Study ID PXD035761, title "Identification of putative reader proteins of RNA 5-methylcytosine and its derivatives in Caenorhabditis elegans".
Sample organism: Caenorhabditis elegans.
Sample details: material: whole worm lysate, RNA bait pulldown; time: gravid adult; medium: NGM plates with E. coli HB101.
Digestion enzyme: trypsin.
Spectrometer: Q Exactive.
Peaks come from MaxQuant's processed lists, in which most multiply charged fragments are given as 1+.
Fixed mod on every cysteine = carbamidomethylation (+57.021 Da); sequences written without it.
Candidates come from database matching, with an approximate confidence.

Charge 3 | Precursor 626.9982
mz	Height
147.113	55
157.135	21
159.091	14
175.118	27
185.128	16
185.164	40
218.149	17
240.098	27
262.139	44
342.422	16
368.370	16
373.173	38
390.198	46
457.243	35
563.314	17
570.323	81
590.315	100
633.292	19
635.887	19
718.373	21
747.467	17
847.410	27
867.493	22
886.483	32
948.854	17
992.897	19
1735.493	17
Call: KAEQILTTFEQTVQDK (99%)
Theoretical neutral mass: 1877.9735 Da
Precursor mass error: -0.4 ppm
Intensity explained: 57%
Backbone bonds with an ion: 8 of 15
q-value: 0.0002
Measured neutral mass: 1877.973 Da
Explained peaks:
m/z 590.315: y5
m/z 570.323: b5
m/z 147.113: y1
m/z 390.198: y3
m/z 262.139: y2
m/z 373.173: y3-NH3
m/z 457.243: b4
m/z 847.410: y7
m/z 867.493: b8-H2O
m/z 718.373: y6